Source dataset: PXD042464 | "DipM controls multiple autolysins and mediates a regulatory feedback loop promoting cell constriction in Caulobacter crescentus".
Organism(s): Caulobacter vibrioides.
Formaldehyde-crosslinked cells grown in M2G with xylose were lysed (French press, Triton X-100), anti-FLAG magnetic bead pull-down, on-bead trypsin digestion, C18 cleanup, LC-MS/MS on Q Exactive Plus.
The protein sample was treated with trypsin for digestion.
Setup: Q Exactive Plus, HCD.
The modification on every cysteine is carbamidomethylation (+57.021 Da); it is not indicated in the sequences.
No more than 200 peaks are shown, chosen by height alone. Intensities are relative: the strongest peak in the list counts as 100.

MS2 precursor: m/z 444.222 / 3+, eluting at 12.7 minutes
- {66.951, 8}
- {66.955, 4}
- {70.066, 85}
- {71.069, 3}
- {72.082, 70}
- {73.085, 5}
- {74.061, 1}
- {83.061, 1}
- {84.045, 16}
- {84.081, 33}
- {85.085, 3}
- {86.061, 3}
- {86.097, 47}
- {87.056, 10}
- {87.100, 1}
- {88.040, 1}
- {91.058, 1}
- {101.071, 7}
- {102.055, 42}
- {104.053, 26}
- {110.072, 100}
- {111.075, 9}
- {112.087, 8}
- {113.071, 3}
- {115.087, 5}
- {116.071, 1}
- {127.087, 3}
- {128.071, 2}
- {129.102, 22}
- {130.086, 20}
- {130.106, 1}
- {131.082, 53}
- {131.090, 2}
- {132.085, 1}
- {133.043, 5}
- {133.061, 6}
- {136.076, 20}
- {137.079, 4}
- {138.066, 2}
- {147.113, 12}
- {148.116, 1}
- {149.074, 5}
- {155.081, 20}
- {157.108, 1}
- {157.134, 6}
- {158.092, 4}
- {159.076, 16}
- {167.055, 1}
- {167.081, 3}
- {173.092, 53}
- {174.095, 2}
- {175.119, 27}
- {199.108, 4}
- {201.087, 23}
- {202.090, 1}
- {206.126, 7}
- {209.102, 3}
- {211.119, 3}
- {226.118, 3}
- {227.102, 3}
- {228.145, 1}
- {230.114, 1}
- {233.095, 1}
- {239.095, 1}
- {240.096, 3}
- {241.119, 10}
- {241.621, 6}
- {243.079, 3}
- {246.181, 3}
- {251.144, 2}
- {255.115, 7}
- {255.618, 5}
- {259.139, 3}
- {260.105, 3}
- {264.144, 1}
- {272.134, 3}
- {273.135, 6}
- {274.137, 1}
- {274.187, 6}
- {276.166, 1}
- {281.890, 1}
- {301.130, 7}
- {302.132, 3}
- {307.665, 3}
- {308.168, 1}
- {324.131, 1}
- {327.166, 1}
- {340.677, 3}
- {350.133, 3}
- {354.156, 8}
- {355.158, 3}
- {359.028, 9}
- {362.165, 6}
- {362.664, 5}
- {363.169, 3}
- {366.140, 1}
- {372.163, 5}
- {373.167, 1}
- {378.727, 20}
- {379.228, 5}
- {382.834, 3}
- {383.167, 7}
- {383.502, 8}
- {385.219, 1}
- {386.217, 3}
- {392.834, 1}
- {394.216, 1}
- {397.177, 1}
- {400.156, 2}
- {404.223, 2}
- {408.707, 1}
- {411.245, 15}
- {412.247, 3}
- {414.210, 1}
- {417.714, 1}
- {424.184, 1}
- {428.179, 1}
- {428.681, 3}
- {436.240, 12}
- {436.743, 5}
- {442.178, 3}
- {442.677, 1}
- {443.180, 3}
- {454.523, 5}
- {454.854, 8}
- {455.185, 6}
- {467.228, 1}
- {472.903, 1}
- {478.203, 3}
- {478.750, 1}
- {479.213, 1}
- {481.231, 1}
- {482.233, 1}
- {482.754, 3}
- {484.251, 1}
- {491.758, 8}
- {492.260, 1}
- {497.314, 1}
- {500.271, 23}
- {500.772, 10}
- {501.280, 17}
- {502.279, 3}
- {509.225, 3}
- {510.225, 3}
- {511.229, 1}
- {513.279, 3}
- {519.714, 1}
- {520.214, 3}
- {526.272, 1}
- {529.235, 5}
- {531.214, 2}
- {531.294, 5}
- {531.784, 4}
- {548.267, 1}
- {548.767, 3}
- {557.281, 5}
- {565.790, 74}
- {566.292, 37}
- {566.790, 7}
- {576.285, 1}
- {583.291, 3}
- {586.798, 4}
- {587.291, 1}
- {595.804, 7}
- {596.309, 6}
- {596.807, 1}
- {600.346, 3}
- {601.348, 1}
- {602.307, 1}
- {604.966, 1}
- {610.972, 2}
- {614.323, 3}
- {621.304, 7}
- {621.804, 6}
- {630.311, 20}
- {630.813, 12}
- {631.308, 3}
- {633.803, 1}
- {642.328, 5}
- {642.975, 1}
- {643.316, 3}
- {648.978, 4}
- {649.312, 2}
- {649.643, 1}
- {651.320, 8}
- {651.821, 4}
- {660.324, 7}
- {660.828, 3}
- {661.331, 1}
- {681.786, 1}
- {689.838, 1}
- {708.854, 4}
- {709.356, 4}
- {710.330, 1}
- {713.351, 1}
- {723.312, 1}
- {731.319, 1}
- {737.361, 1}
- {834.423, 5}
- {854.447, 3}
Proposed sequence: AEMQDRVPQTR
Confidence in the match: almost certain, 99%
Calculated monoisotopic mass: 1329.6459 Da
Matched intensity: 46%
Cleavages seen: 10 of 10
Observed mass: 1329.644 Da
What each peak is:
70.066 Imm-P
71.069 Imm-P iso1
72.082 Imm-V
73.085 Imm-V iso1
74.061 Imm-T
84.045 Imm-E-H2O
88.040 Imm-D
101.071 Imm-Q
102.055 Imm-E
104.053 Imm-M
112.087 Imm-R-NH3
157.108 y1-H2O
158.092 y1-NH3
173.092 a2
174.095 a2 iso1
175.119 y1
201.087 b2
202.090 b2 iso1
226.118 int. PQ
230.114 int. QT
251.144 y4^2
259.139 y2-NH3
260.105 int. MQ
272.134 int. DR
276.166 y2
327.166 int. PQT
378.727 y6^2
379.228 y6^2 iso1
386.217 y3-H2O
404.223 y3
436.240 y7^2
436.743 y7^2 iso1
442.178 b4-H2O
484.251 y4-NH3
491.758 y8-NH3^2
492.260 y8-NH3^2 iso1
500.271 y8^2
500.772 y8^2 iso1
501.280 y4
502.279 y4 iso1
557.281 y9-NH3^2
565.790 y9^2
566.292 y9^2 iso1
566.790 y9^2 iso2
600.346 y5
601.348 y5 iso1
621.304 y10-H2O^2
621.804 y10-H2O^2 iso1
630.311 y10^2
630.813 y10^2 iso1
731.319 b6
854.447 y7-NH3